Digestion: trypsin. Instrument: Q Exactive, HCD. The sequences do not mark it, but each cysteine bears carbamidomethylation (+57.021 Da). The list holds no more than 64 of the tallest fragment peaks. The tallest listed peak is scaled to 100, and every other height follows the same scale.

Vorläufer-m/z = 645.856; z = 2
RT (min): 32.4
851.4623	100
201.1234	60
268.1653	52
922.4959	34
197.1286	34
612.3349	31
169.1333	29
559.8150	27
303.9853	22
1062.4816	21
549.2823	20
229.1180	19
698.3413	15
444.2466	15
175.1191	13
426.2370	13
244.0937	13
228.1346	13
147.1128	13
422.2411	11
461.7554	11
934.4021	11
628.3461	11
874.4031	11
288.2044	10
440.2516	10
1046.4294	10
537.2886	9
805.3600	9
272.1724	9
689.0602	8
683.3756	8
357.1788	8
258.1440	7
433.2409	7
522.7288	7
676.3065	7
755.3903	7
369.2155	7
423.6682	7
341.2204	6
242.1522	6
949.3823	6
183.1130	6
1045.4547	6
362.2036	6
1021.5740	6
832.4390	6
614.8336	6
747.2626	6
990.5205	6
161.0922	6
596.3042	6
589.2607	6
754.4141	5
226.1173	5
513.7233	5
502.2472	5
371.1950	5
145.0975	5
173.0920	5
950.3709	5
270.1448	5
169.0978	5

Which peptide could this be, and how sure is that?
TAPVAPAAPAPAEK, 99%

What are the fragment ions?
147.1128 is y1 +K, 444.2466 is y4 +PAE, 612.3349 is y6 +PA, 683.3756 is y7 +A, 754.4141 is y8 +A, 851.4623 is y9 +P, 426.2370 is y9++, 922.4959 is y10 +A, 461.7554 is y10++, 1021.5740 is y11 +V, 559.8150 is y12++ +P, 173.0920 is b2 +TA, 270.1448 is b3 +P, 369.2155 is b4 +V, 440.2516 is b5 +A, 258.1440 is y2-H2O, 422.2411 is b5-H2O, 145.0975 is a2, 242.1522 is a3, 341.2204 is a4, 268.1653 is int APV

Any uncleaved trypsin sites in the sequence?
Zero missed sites.

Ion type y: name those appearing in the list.
y1, y4, y6, y7, y8, y9, y10, y11 and y12.

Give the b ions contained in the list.
b2, b3, b4 and b5.